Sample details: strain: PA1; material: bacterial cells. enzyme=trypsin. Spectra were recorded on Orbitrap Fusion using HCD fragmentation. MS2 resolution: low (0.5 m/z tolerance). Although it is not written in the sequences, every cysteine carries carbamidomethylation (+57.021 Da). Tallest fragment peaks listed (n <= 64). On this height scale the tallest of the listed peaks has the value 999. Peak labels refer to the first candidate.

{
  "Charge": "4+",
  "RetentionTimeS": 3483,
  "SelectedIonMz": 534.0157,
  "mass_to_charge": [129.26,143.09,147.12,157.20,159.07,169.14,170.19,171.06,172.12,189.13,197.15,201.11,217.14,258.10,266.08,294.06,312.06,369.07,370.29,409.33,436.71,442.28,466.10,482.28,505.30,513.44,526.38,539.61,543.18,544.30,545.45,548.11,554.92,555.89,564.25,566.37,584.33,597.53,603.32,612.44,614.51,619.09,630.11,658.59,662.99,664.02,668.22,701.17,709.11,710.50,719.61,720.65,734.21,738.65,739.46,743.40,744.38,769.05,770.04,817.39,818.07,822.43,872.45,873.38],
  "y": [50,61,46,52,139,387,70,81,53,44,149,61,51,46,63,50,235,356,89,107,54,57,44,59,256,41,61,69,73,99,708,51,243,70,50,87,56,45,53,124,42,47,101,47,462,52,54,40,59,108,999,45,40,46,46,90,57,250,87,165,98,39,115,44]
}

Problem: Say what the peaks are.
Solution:
543.18 → y4
743.40 → y6 +AE
872.45 → y7 +E
505.30 → y8 2+ +H
554.92 → y9 2+ +V
612.44 → y10 2+ +D
662.99 → y11 2+ +T
719.61 → y12 2+ +L
769.05 → y13 2+ +V
817.39 → y14 2+ +P
545.45 → y14 3+
217.14 → b2 +ES
597.53 → b6
630.11 → b17 3+
157.20 → y1-H2O
710.50 → y12-H2O 2+
482.28 → b5-H2O
189.13 → a2
873.38 → y7 13C

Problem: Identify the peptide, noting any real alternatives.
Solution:
1. ESLGLPVLTDVHEAEHCAR | 0.99

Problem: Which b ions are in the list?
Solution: b2, b6 and b17.

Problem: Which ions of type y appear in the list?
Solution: y4, y6, y7, y8, y9, y10, y11, y12, y13 and y14.

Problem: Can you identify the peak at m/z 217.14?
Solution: m/z 217.14 is b2: the first 2 residues (ES), charge 1+.